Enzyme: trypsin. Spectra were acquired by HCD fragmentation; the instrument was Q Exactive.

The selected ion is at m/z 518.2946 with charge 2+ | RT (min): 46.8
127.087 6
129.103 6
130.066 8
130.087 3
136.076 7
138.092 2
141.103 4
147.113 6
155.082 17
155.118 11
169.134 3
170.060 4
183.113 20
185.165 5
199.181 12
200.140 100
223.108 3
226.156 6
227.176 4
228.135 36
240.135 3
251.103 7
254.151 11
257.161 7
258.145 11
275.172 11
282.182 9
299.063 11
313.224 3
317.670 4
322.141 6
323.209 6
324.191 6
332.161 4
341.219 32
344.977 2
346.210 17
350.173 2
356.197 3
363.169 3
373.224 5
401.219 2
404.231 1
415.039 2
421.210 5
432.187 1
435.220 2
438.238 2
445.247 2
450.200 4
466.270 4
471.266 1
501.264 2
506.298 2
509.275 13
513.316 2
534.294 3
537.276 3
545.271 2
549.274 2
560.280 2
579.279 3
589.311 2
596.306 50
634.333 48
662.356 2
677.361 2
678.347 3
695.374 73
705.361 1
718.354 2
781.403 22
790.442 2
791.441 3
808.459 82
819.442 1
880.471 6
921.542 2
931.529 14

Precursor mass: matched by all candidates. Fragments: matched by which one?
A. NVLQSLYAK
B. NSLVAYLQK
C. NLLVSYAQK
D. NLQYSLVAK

C
Number of matched b and y ions: 2 for A, 3 for B, 10 for C and 5 for D.

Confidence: very strong
Annotated peaks: {"129.10": "y1-H2O", "130.09": "y1-NH3", "136.08": "imm. Y", "147.11": "y1", "199.18": "int LL-CO", "200.14": "a2", "223.11": "int SY-CO", "227.18": "int LL", "228.14": "b2", "251.10": "int SY", "257.16": "y2-H2O", "258.15": "y2-NH3", "275.17": "y2", "313.22": "a3", "322.14": "int SYA", "323.21": "b3-H2O", "324.19": "b3-NH3", "332.16": "int VSY-H2O", "341.22": "b3", "346.21": "y3", "350.17": "int VSY", "363.17": "int YAQ", "421.21": "int VSYA", "450.20": "int SYAQ", "509.28": "y4", "579.28": "y5-NH3", "596.31": "y5", "677.36": "y6-H2O", "678.35": "y6-NH3", "695.37": "y6", "790.44": "y7-H2O", "808.46": "y7", "921.54": "y8"}